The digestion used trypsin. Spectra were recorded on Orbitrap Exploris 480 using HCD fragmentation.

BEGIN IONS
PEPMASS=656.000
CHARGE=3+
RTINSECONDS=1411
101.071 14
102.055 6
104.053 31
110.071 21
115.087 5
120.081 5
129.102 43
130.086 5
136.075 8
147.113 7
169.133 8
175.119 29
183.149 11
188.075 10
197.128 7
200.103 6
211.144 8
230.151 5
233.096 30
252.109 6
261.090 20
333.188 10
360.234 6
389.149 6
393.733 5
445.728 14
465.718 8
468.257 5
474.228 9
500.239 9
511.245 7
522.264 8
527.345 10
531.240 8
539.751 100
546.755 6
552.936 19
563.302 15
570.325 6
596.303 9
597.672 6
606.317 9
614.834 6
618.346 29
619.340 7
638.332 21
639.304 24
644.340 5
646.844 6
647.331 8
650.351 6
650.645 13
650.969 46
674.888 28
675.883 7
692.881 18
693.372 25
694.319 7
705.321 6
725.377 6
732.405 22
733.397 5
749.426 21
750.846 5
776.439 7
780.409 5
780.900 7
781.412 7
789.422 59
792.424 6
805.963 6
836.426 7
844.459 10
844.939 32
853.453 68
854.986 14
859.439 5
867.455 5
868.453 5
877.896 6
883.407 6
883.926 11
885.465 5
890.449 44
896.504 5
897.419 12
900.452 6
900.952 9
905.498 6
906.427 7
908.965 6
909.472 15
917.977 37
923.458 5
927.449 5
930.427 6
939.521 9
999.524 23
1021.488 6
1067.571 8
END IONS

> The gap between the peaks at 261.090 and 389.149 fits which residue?
Observed difference: 128.059. Matching residue: glutamine (Q). Residue mass: 128.059.

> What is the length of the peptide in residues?
The peptide has 17 residues.

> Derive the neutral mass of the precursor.
Using (m/z − 1.00728) × 3, the mass is 1964.978 Da.

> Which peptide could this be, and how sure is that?
MEQNDISSRIVFADRGK
ID confidence: 0.99
Lower-ranked matches: -

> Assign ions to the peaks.
101.071: Imm-Q | 102.055: Imm-E | 104.053: Imm-M | 120.081: Imm-F | 129.102: y1-H2O | 130.086: y1-NH3 | 147.113: y1 | 233.096: a2 | 261.090: b2 | 360.234: y3 | 389.149: b3 | 531.240: b9 2+ | 618.346: y11 2+ | 674.888: y12 2+ | 693.372: y6 | 732.405: y13 2+ | 780.409: y14-H2O 2+ | 780.900: y14-NH3 2+ | 789.422: y14 2+ | 844.459: y15-H2O 2+ | 844.939: y15-NH3 2+ | 853.453: y15 2+ | 908.965: y16-H2O 2+ | 909.472: y16-NH3 2+ | 917.977: y16 2+

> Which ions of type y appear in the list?
y1, y3, y6, y11, y12, y13, y14, y15 and y16.

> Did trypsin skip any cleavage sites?
The enzyme failed to cut after R9 and R15, giving a count of 2.